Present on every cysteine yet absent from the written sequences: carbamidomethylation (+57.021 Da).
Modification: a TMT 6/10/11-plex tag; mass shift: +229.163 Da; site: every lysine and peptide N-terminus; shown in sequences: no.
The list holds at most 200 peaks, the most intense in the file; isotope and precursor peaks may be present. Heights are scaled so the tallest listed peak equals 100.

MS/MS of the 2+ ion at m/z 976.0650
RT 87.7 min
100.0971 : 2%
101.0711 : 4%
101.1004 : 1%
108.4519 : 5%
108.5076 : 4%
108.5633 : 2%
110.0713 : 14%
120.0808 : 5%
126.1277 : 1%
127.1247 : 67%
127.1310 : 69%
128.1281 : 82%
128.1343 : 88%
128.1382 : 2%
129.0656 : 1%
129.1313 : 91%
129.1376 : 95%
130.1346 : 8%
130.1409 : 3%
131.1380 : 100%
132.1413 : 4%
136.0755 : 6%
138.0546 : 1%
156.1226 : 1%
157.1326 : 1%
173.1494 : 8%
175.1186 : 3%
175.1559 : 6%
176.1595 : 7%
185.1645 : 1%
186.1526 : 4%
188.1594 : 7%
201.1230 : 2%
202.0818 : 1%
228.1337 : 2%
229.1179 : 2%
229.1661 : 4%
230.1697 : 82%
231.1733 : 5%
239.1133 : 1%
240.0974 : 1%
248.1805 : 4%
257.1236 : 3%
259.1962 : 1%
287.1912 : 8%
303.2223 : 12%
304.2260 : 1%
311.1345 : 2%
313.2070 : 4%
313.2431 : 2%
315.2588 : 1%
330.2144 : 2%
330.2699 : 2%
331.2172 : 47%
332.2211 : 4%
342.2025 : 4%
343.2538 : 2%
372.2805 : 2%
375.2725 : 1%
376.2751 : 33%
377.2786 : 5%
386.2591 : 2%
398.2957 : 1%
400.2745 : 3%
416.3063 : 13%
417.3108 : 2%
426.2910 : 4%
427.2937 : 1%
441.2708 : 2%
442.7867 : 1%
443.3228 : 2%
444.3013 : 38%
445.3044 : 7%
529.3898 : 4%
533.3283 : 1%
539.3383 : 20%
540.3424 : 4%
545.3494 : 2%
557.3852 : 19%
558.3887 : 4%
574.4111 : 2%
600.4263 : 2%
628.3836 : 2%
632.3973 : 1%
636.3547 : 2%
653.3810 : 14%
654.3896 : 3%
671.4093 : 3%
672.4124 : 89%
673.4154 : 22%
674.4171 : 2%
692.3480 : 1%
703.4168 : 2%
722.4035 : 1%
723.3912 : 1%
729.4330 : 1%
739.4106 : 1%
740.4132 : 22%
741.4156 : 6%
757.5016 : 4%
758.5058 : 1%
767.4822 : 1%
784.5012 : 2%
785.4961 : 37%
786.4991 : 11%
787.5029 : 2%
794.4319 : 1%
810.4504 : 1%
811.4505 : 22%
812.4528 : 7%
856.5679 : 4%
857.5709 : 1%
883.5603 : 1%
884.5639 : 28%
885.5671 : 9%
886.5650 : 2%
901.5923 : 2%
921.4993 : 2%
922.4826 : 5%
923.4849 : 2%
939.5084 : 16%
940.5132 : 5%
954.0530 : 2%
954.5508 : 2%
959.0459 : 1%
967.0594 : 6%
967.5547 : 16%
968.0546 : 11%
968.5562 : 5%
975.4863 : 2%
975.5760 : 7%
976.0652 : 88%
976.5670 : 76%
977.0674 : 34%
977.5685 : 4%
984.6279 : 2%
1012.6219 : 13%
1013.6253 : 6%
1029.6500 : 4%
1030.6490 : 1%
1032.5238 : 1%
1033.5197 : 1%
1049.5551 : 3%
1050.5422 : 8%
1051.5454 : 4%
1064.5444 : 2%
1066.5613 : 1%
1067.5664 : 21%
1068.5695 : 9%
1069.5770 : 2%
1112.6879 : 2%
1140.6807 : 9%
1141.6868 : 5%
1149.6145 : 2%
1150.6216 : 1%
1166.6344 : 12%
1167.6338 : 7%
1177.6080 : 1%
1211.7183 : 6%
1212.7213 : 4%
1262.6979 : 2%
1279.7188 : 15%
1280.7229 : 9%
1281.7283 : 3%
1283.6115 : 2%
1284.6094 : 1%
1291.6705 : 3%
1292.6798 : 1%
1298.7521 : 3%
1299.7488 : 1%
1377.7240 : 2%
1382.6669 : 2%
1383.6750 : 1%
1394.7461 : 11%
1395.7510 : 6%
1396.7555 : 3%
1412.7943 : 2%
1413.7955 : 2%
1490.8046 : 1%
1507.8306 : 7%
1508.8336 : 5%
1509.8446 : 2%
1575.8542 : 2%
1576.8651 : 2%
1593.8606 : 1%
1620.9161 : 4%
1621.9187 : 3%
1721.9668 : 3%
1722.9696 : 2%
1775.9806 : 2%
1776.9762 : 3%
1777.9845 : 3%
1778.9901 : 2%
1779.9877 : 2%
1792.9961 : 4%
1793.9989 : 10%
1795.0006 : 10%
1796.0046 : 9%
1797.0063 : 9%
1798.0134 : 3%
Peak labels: reporter ion = 131.1380, reporter ion = 129.1376, reporter ion = 129.1313, b4 = 672.4124, reporter ion = 128.1343, precursor++ = 976.0652, tag ion = 230.1697, reporter ion = 128.1281, precursor++ M+1 = 976.5670, reporter ion = 127.1310, reporter ion = 127.1247, b1 = 331.2172, b2 = 444.3013, b5 = 785.4961, precursor++ M+2 = 977.0674, y1 = 376.2751, b6 = 884.5639, y4 = 740.4132, b4 M+1 = 673.4154, y5 = 811.4505, y7 = 1067.5664, y2 = 539.3383, b3 = 557.3852, y6 = 939.5084, precursor-NH3++ = 967.5547, y9 = 1279.7188, y3 = 653.3810, a2 = 416.3063, b7 = 1012.6219, a1 = 303.2223, y8 = 1166.6344, precursor-NH3++ M+1 = 968.0546, b5 M+1 = 786.4991, y10 = 1394.7461, b6 M+1 = 885.5671, y7 M+1 = 1068.5695, y9 M+1 = 1280.7229, b8 = 1140.6807, y7-NH3 = 1050.5422, reporter ion = 130.1346, y11 = 1507.8306, y5 M+1 = 812.4528, y8 M+1 = 1167.6338, b2 M+1 = 445.3044, Imm-Y = 136.0755, b9 = 1211.7183, b7 M+1 = 1013.6253, precursor-H2O++ = 967.0594, y10 M+1 = 1395.7510, y4 M+1 = 741.4156, y11 M+1 = 1508.8336, tag ion M+1 = 231.1733, y6-NH3 = 922.4826, b8 M+1 = 1141.6868, y6 M+1 = 940.5132, precursor-NH3++ M+2 = 968.5562, y1 M+1 = 377.2786, a3 = 529.3898, y2 M+1 = 540.3424, Imm-Q = 101.0711, b2-H2O = 426.2910, b3 M+1 = 558.3887, internal ILD = 342.2025, a6 = 856.5679, b9 M+1 = 1212.7213, b1 M+1 = 332.2211, a5 = 757.5016, reporter ion M+1 = 132.1413, y12 = 1620.9161, precursor++ M+3 = 977.5685, y7-NH3 M+1 = 1051.5454, internal QQ = 257.1236, reporter ion = 130.1409, y3 M+1 = 654.3896, y7-H2O = 1049.5551, b10 = 1298.7521, y12 M+1 = 1621.9187, y9 M+2 = 1281.7283, y10 M+2 = 1396.7555, y6-H2O = 921.4993, y7 M+2 = 1069.5770, b4 M+2 = 674.4171, internal LD = 229.1179, y9-NH3 = 1262.6979, y10-NH3 = 1377.7240, b12 = 1575.8542, internal VQ = 228.1337, b11 M+1 = 1413.7955, b5 M+2 = 787.5029, a7 = 984.6279, b12 M+1 = 1576.8651, a2 M+1 = 417.3108, a8 = 1112.6879, b11 = 1412.7943, reporter ion = 128.1382, y6-NH3 M+1 = 923.4849, b6 M+2 = 886.5650, internal LD-CO = 201.1230, y3-NH3 = 636.3547, y8-NH3 = 1149.6145, internal LDLV = 441.2708, y11 M+2 = 1509.8446, y11-NH3 = 1490.8046, a5 M+1 = 758.5058, a6 M+1 = 857.5709, y4-H2O = 722.4035, b10 M+1 = 1299.7488, b2-H2O M+1 = 427.2937, a1 M+1 = 304.2260, y4-NH3 = 723.3912, internal SN = 202.0818, y8-NH3 M+1 = 1150.6216, b5-H2O = 767.4822, reporter ion = 126.1277
Candidate: TILDLVQQASNYK (99%)
Modifications: only the fixed ones
Monoisotopic mass: 1950.1192 Da
Precursor mass error: -1.9 ppm
Intensity explained: 87%
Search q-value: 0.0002
From protein: NHP2-like protein 1 (SNU13, A0A669DGC6)
Position in protein: 114-126
Species: Oreochromis niloticus
Measured neutral mass: 1950.115 Da

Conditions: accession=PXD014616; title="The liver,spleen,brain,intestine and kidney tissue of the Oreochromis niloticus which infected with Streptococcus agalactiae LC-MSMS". The biological source of the sample is Oreochromis niloticus niloticus. Experimental condition: fraction: 10. Digestion protease: trypsin. Recorded with HCD fragmentation (instrument: Q Exactive).